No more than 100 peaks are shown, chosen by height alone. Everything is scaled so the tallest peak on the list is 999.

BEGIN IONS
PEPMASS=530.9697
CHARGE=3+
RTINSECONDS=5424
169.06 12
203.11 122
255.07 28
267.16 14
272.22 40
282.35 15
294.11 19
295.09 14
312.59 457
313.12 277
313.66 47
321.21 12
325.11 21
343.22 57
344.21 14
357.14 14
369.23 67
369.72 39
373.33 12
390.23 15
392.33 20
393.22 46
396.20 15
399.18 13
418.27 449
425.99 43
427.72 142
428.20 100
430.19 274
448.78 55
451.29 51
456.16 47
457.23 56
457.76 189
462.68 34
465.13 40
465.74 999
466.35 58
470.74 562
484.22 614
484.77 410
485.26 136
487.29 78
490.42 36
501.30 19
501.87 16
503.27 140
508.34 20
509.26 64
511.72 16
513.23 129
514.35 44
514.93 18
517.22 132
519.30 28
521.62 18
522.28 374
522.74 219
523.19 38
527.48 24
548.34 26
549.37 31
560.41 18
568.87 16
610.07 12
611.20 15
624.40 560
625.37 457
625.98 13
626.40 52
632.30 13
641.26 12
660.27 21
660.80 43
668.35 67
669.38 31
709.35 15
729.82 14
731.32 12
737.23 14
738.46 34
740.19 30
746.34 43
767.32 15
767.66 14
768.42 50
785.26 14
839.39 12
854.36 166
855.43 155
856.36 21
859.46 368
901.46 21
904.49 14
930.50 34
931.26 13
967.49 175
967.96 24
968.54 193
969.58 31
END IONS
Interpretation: [TMTpro]-EYAWLPALAPR
P(correct): 90%
Modifications: a TMTpro tag on the N-terminus | Molecular formula: C70[13C]7H116N16[15N]2O18 | Monoisotopic mass: 1589.8891 Da | Error: -1.1 ppm | Matched intensity: 25% | Bonds covered: 7 of 10 | Protein: Aminoglycoside phosphotransferase (KY5_6415c, A0A291QJ02) | Protein positions: 60-70 | Species: Streptomyces formicae | Neutral mass: 1589.887 Da | Order taken from the database: E1-A3, P10-R11
Fragment annotation: 272.22 [y2]; 312.59 [y6^2+]; 343.22 [y3]; 369.23 [y7^2+]; 427.72 [b4^2+]; 456.16 [y4]; 484.22 [b5^2+]; 527.48 [y5]; 624.40 [y6]; 668.35 [b3]; 669.38 [b3 13C]; 854.36 [b4]; 967.49 [b5]

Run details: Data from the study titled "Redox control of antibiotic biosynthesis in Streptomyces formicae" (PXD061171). The sample was obtained from Streptomyces formicae. Sample details: material: whole-cell biomass; medium: SFM agar; time: 5 days growth. Digestion of the proteins employed trypsin. Fragmentation was carried out by CID, with Orbitrap Eclipse as the instrument. Fragments were measured at unit resolution, so match them within 0.5 m/z.